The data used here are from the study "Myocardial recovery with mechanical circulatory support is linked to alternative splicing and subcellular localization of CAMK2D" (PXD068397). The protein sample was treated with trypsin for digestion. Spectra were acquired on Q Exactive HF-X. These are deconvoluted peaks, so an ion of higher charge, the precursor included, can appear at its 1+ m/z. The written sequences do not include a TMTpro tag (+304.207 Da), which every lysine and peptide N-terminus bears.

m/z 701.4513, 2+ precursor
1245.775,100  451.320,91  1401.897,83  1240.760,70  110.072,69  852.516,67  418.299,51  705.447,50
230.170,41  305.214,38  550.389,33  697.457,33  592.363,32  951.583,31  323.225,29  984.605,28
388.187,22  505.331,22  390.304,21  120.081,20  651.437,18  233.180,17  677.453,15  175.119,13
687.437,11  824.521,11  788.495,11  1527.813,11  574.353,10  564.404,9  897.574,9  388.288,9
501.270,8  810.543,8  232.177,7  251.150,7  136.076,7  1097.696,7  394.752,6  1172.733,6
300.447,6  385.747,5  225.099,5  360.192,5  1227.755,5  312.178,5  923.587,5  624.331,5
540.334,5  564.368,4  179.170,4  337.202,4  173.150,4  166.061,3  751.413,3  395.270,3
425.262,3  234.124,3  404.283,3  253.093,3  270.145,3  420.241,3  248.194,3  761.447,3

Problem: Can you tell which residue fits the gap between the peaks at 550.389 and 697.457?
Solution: Between the peaks lies a gap of 147.068, matching phenylalanine (F), for which the residue mass is 147.068.

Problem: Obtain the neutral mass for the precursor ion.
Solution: Take the m/z, subtract 1.00728, multiply what remains by 2, and you get 1400.888 Da.

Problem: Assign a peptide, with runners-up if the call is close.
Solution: LSSLFVK [high]

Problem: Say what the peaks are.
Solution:
120.081: immonium F
305.214: tag ion
390.304: a1
418.299: b1
451.320: y1
505.331: b2
550.389: y2
564.368: a3
574.353: b3-H2O
592.363: b3
677.453: a4
687.437: b4-H2O
697.457: y3
705.447: b4
810.543: y4
824.521: a5
852.516: b5
897.574: y5
923.587: a6
951.583: b6
984.605: y6
1401.897: precursor

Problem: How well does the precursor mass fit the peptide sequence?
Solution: The theoretical m/z is 701.4517, which gives an error of -0.6 ppm.

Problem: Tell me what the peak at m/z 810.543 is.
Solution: m/z 810.543 is y4: the last 4 residues (LFVK), charge 1+.

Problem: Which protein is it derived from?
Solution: Stalled ribosome sensor GCN1 (GCN1, Q92616), residues 2551 to 2557.

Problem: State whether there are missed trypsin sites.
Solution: None were missed.